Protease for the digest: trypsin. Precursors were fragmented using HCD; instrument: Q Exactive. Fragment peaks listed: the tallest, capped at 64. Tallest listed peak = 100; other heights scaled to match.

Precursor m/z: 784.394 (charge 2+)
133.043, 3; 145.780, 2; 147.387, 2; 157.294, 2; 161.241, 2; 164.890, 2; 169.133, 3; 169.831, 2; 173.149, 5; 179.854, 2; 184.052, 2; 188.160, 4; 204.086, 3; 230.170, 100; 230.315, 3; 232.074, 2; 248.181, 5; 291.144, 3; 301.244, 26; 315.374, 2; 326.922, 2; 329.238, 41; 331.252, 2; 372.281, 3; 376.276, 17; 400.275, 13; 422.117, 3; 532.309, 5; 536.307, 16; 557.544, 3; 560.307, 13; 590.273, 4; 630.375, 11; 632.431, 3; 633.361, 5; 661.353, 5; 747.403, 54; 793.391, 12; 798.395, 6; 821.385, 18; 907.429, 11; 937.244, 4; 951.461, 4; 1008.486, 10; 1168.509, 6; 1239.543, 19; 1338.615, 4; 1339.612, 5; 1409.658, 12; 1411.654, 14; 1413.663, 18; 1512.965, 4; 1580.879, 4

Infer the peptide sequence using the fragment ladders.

Precursor (2+) at m/z 784.394: neutral mass 1566.773 Da.

From the C-terminus, the y series, with water plus one proton (19.018) as its origin:
y1 376.276: +357.258 = K(+229.16)
y2 536.307: +160.031 = C(+57.02)
y4 747.403: +211.096 = perhaps N + P (order unknown)
y5 907.429: +160.026 = C(+57.02)
y6 1008.486: +101.057 = T
y7 1168.509: +160.023 = C(+57.02)
y8 1239.543: +71.034 = A
Intact peptide (MH+) less the final y ion: 328.24 = V with the terminal +229.16

b ions: N-terminus first, starting mass one proton (1.007):
b1 329.238: +328.231 = V with the terminal +229.16
b2 400.275: +71.037 = A
b3 560.307: +160.032 = C(+57.02)
b4 661.353: +101.046 = T
b5 821.385: +160.032 = C(+57.02)

That gives [TMT6plex]-VAC[Carbamidomethyl]TC[Carbamidomethyl]{211.096}C[Carbamidomethyl]K[TMT6plex]; these steps do not settle the rest.

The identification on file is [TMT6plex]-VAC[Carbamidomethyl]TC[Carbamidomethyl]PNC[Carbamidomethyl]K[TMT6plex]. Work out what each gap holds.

211.096 = PN (calculated 211.096)
Calculated mass 1566.772 Da; observed 1566.773 Da.

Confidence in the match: high
Peak annotations: C(cam) immonium at 133.043; intact tag at 230.170; AC[Carbamidomethyl] internal at 232.074; a1 at 301.244; b1 at 329.238; a2 at 372.281; y1 at 376.276; b2 at 400.275; C[Carbamidomethyl]TC[Carbamidomethyl] internal at 422.117; a3 at 532.309; y2 at 536.307; b3 at 560.307; a4 at 633.361; b4 at 661.353; y4 at 747.403; a5 at 793.391; b5 at 821.385; y5 at 907.429; y6 at 1008.486; y7 at 1168.509; y8 at 1239.543